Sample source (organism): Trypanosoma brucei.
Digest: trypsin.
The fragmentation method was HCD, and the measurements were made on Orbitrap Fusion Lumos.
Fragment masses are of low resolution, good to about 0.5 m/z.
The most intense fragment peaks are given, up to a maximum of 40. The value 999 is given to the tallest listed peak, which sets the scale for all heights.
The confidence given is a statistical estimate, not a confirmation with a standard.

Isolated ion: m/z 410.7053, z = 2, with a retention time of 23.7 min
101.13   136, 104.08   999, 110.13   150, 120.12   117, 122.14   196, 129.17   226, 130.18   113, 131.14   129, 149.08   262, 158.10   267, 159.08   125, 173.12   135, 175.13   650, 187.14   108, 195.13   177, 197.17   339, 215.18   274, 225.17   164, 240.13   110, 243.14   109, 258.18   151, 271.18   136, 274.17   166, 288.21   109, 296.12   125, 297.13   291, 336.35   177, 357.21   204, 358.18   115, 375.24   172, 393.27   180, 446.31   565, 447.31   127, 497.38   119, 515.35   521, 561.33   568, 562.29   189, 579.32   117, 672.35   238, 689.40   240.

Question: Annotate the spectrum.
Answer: 175.13: y1 +R | 288.21: y2 +L | 446.31: y4 +AS | 561.33: y5 +D | 689.40: y6 +Q | 158.10: y1-NH3 | 271.18: y2-NH3 | 672.35: y6-NH3 | 243.14: b2-NH3 | 357.21: y3-H2O or b3-H2O | 375.24: y3 or b3 | 447.31: y4 M+1 | 562.29: y5 M+1

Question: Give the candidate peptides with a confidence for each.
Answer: MQDASLR
ID confidence: 99%

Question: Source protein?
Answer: Proline dehydrogenase (Tb07.8P12.290, Q57U33), residues 15 to 21.